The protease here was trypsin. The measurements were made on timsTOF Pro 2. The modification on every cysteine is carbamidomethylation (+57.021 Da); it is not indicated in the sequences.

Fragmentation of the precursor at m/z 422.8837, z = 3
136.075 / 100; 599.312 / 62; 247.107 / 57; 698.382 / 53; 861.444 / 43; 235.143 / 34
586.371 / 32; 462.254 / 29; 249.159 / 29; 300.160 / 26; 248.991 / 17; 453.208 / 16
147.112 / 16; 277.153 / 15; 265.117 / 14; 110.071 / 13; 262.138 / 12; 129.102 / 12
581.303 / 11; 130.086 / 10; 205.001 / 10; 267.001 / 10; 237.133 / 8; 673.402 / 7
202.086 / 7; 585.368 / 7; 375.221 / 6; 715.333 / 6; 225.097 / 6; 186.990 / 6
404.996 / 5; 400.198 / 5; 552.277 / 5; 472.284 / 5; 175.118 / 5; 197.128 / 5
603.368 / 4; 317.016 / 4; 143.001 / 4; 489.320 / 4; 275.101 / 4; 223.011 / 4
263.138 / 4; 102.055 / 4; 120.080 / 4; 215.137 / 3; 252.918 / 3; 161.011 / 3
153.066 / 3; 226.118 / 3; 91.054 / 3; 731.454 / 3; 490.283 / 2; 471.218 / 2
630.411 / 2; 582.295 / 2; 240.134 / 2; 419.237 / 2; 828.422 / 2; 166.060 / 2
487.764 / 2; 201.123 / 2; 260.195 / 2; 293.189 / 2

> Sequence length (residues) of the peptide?
Number of residues: 10.

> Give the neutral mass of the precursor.
Neutral mass = 3 × (m/z − 1.00728) = 1265.629 Da.

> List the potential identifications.
EYLYVHSLDK
Assignment confidence: 99%

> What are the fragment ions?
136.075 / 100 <imm Y>; 599.312 / 62 <y5+>; 247.107 / 57 <unknown>; 698.382 / 53 <y6+>; 861.444 / 43 <y7+>; 235.143 / 34 <internal YV-CO>
586.371 / 32 <unknown>; 462.254 / 29 <y4+>; 249.159 / 29 <internal YL-CO>; 300.160 / 26 <y5++>; 248.991 / 17 <unknown>; 453.208 / 16 <internal HSLD>
147.112 / 16 <y1+>; 277.153 / 15 <internal YL>; 265.117 / 14 <a2+>; 110.071 / 13 <imm H>; 262.138 / 12 <y2+>; 129.102 / 12 <y1-H2O+>
581.303 / 11 <y5-H2O+>; 130.086 / 10 <y1-NH3+>; 205.001 / 10 <unknown>; 267.001 / 10 <unknown>; 237.133 / 8 <internal VH>; 673.402 / 7 <unknown>
202.086 / 7 <unknown>; 585.368 / 7 <unknown>; 375.221 / 6 <y3+>; 715.333 / 6 <unknown>; 225.097 / 6 <internal HS>; 186.990 / 6 <unknown>
404.996 / 5 <unknown>; 400.198 / 5 <internal YVH>; 552.277 / 5 <unknown>; 472.284 / 5 <unknown>; 175.118 / 5 <unknown>; 197.128 / 5 <unknown>
603.368 / 4 <unknown>; 317.016 / 4 <unknown>; 143.001 / 4 <unknown>; 489.320 / 4 <unknown>; 275.101 / 4 <b2-H2O+>; 223.011 / 4 <unknown>
263.138 / 4 <internal YV>; 102.055 / 4 <a1+>; 120.080 / 4 <unknown>; 215.137 / 3 <unknown>; 252.918 / 3 <unknown>; 161.011 / 3 <unknown>
153.066 / 3 <unknown>; 226.118 / 3 <unknown>; 91.054 / 3 <unknown>; 731.454 / 3 <unknown>; 490.283 / 2 <unknown>; 471.218 / 2 <unknown>
630.411 / 2 <unknown>; 582.295 / 2 <unknown>; 240.134 / 2 <unknown>; 419.237 / 2 <unknown>; 828.422 / 2 <unknown>; 166.060 / 2 <unknown>
487.764 / 2 <y8++>; 201.123 / 2 <internal SL>; 260.195 / 2 <unknown>; 293.189 / 2 <unknown>